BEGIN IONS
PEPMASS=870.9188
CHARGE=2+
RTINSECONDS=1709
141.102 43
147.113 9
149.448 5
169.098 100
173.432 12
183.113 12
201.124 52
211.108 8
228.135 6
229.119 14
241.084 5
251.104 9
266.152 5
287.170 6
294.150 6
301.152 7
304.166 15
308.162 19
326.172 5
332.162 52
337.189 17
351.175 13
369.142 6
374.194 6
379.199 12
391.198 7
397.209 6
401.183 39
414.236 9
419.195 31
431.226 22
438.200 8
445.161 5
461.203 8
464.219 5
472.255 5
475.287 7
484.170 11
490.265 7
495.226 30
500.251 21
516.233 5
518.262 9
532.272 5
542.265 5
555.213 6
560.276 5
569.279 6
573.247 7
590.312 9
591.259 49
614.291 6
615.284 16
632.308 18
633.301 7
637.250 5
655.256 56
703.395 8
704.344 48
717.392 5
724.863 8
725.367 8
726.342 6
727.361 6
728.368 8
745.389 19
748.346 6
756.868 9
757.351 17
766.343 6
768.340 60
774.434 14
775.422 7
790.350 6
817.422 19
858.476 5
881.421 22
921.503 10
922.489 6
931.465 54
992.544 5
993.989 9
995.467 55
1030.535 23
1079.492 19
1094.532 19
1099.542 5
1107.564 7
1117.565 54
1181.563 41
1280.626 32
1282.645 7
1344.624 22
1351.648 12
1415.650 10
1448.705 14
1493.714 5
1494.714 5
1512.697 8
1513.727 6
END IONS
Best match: EVPAYSVNIIC(cam)GSGM(ox)K
Est. probability: 99%
Modified residues: carbamidomethylation on C11 and oxidation on M15 | Cleavages seen: 14 of 15 | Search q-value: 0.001 | From protein: Acetyl-CoA C-acetyltransferase (atoB, D5RE94) | Position in protein: 78-93 | Measured neutral mass: 1739.823 Da
Marked peaks:
m/z 768.340: y7
m/z 655.256: y6
m/z 995.467: y9
m/z 1117.565: y11-CH4SO
m/z 931.465: y9-CH4SO
m/z 332.162: internal PAY
m/z 201.124: a2
m/z 591.259: y6-CH4SO
m/z 704.344: y7-CH4SO
m/z 1181.563: y11
m/z 1280.626: y12-CH4SO
m/z 419.195: internal PAYS
m/z 495.226: y5
m/z 1030.535: y10-CH4SO
m/z 1344.624: y12
m/z 881.421: y8
m/z 431.226: y5-CH4SO
m/z 1094.532: y10
m/z 308.162: b3-H2O
m/z 817.422: y8-CH4SO
m/z 632.308: internal PAYSVN
m/z 229.119: b2
m/z 351.175: y3
m/z 379.199: b4-H2O
m/z 1415.650: y13
m/z 147.113: y1
m/z 756.868: y14++
m/z 414.236: internal SVNI
m/z 518.262: internal PAYSV
m/z 725.367: y14-CH4SO++ isotope
m/z 724.863: y14-CH4SO++
m/z 728.368: b7-H2O
m/z 438.200: y4
m/z 211.108: b2-H2O
m/z 1512.697: y14
m/z 301.152: internal SVN
m/z 287.170: y3-CH4SO
m/z 397.209: b4
m/z 294.150: y2
m/z 748.346: y14-NH3++
m/z 560.276: b5
m/z 637.250: y6-H2O
m/z 542.265: b5-H2O
m/z 326.172: b3
m/z 1494.714: y14-H2O

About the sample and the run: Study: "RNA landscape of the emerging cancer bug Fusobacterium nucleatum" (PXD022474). The sample under study is from Fusobacterium nucleatum subsp. nucleatum ATCC 23726. Sample details: strain: ATCC 23726. Proteolytic enzyme: trypsin. MS2 spectra: HCD, acquired on Orbitrap Fusion.